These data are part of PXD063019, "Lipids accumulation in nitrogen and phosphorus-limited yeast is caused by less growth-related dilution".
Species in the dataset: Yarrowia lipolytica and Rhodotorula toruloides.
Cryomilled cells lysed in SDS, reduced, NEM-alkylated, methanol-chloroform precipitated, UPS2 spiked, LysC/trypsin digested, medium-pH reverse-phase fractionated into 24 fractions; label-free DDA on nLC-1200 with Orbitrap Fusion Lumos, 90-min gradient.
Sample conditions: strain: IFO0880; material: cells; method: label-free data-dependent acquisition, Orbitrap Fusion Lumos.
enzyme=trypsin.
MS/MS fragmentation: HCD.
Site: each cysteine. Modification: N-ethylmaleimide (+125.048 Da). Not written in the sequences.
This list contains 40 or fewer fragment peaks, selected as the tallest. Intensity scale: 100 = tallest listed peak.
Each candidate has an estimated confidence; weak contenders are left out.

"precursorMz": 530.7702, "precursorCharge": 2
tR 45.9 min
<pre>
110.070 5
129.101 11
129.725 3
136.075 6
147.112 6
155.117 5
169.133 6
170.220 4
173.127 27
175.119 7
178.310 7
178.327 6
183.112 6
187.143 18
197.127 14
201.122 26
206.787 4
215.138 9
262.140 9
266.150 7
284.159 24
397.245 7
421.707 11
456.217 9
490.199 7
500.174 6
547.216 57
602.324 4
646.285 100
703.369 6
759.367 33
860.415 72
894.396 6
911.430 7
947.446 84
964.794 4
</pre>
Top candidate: ISTIVGCDK - near certain
Chemical formula: C45H77N11O16S
Monoisotopic mass: 1059.5270 Da
Matched intensity: 83%
Order not shown by the fragments: none
Explained peaks: 129.101 -> y1-H2O+ | 147.112 -> y1+ | 173.127 -> a2+ | 183.112 -> b2-H2O+ | 187.143 -> int. TI-CO | 197.127 -> int. TI-H2O | 201.122 -> b2+ | 215.138 -> int. TI | 262.140 -> y2+ | 284.159 -> b3-H2O+ | 397.245 -> b4-H2O+ | 421.707 -> y7-H2O++ | 490.199 -> y3+ | 547.216 -> y4+ | 646.285 -> y5+ | 759.367 -> y6+ | 860.415 -> y7+ | 947.446 -> y8+